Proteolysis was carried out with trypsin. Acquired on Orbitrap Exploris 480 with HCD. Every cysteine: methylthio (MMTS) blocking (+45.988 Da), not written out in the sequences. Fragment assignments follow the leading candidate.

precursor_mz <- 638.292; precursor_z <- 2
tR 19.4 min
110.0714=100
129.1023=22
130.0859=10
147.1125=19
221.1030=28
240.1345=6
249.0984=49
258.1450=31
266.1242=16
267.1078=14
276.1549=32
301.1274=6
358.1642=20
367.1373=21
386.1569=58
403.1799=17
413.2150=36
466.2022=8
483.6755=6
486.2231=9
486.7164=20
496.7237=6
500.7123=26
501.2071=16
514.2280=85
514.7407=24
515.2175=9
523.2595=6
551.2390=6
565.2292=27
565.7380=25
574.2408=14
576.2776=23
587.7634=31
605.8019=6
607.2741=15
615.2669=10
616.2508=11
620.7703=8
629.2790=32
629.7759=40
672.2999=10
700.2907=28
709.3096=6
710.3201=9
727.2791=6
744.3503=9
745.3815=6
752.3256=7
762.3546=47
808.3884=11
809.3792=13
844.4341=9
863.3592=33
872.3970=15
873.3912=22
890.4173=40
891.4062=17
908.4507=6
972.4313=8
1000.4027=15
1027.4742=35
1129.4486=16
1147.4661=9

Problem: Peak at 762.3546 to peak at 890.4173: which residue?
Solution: gap=128.0627; residue=glutamine (Q); residue mass=128.0586

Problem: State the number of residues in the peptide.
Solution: Peptide length = 9 residues.

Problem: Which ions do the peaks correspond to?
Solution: Imm-H = 110.0714; y1-H2O = 129.1023; y1-NH3 = 130.0859; y1 = 147.1125; a2 = 221.1030; b2 = 249.0984; y2-H2O = 258.1450; HQ internal = 266.1242; HE internal = 267.1078; y2 = 276.1549; YH internal = 301.1274; a3 = 358.1642; b3 = 386.1569; y3 = 413.2150; b7²⁺ = 500.7123; b8²⁺ = 565.2292; y4 = 576.2776; HQWY internal = 615.2669; WYHE internal = 616.2508; precursor-H2O²⁺ = 629.2790; precursor-NH3²⁺ = 629.7759; a5 = 672.2999; b5 = 700.2907; y5-H2O = 744.3503; y5 = 762.3546; b6 = 863.3592; y6-H2O = 872.3970; y6-NH3 = 873.3912; y6 = 890.4173; y7 = 1027.4742; b8 = 1129.4486

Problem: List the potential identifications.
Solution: {"[Gln->pyro-Glu]-QHHQWYHEK": 0.99}

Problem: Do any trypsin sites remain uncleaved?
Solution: Missed cleavages: none.

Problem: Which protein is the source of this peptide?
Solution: 3-oxo-5-alpha-steroid 4-dehydrogenase 1 (Srd5a1, P24008), residues 235 to 243 (not unique: other genes encoding it, 1).

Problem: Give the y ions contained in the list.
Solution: y1, y2, y3, y4, y5, y6 and y7.